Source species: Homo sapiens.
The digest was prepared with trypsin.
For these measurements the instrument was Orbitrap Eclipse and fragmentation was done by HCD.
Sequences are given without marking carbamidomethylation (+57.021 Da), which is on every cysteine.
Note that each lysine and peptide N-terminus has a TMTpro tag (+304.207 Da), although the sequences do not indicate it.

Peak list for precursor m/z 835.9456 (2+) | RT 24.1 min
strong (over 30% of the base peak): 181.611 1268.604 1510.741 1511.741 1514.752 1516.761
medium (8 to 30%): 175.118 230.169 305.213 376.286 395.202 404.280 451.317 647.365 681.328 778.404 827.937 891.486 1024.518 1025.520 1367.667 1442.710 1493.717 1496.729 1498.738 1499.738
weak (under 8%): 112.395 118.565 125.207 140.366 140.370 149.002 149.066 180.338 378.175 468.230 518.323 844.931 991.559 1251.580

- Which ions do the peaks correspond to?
  y1+ +R 175.118, y3+ +YG 395.202, y6+ +TGQ 681.328, y9+ +MIV 1024.518, b1+ +V 404.280, b2+ +N 518.323, b3+ +E 647.365, b4+ +M 778.404, b5+ +I 891.486, y3-NH3+ 378.175, a1+ 376.286, intact tag 305.213

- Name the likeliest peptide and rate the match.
  VNEMIVTGQYGR
Certainty: 99%

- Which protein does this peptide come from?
  Large ribosomal subunit protein bL21m (MRPL21, Q7Z2W9), residues 83 to 94.